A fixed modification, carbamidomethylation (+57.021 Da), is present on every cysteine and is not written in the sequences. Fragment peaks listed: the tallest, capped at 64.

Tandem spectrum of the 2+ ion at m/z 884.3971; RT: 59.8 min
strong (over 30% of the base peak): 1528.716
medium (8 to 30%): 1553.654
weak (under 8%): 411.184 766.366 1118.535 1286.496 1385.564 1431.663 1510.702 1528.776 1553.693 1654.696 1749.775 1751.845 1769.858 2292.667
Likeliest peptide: LTPAVDDDMFCTGPTK
Confidence: 90%
Close rivals: none found
Error: -3.3 ppm | Matched intensity: 18% | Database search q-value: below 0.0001 | Protein match: Haptoglobin (A0A8C9XUZ7) | Location: 205-220 | Observed mass: 1766.780 Da
Fragment assignments: 1553.654: y14, 1286.496: y11, 1654.696: y15, 1385.564: y12

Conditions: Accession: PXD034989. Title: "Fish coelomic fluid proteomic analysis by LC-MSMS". Enzyme: trypsin. The mass spectrometer was timsTOF Pro.